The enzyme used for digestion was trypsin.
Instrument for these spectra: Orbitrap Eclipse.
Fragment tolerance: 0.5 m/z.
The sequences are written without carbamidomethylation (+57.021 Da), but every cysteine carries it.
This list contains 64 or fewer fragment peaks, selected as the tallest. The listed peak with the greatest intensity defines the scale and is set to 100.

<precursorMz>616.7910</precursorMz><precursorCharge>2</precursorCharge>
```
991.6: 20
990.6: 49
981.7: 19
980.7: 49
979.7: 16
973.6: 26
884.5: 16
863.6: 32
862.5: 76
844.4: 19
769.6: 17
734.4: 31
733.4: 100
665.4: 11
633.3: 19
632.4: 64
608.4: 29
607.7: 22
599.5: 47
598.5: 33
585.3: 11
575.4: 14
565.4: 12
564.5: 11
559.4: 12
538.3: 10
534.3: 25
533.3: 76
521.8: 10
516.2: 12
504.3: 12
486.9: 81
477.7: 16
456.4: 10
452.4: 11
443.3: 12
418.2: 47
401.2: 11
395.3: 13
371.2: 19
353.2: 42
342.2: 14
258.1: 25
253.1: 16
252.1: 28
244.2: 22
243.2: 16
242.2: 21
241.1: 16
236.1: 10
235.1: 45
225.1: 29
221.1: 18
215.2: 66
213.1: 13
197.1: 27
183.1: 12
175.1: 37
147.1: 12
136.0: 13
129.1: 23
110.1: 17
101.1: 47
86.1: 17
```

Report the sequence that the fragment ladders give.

Neutral mass 1231.567 Da (precursor m/z 616.7910, 2+).

y ions, from the C-terminus, starting at water plus a proton (19.018):
y1 175.1: +156.1 = R
y3 418.2: +243.1 = a gap (could be D + K/Q, or E + N, or G + W, or R + S, in either order)
y4 533.3: +115.1 = D
y5 632.4: +99.1 = V
y6 733.4: +101.0 = T
y7 862.5: +129.1 = E
y8 990.6: +128.1 = K/Q
What is left from the last y ion to MH+: 242.0 = a gap (could be E + L/I, or K/Q + N, in either order)

b series (read from the N-terminus; start 1.007, a proton):
b2 243.2: +242.2 = a gap (could be E + L/I, or K/Q + N, in either order)
b3 371.2: +128.0 = K/Q

So far the sequence reads [242.2 Da](K/Q)ETVD[243.1 Da]R, with masses in place of the unread parts.

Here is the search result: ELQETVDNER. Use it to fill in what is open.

242.2 = EL (calculated 242.127)
243.1 = NE (calculated 243.086)
Peptide mass: 1231.568 Da (calculated).

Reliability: 0.99
Fragment ions: imm(L/I) = 86.1, y1 = 175.1, a2 = 215.2, b2-H2O = 225.1, b2 = 243.2, b3-H2O = 353.2, b3 = 371.2, y3-NH3 = 401.2, y3 = 418.2, y4-NH3 = 516.2, y4 = 533.3, y4 M+1 = 534.3, y5 = 632.4, y5 M+1 = 633.3, y6 = 733.4, y6 M+1 = 734.4, y7-H2O = 844.4, y7 = 862.5, y7 M+1 = 863.6, y8 = 990.6, y8 M+1 = 991.6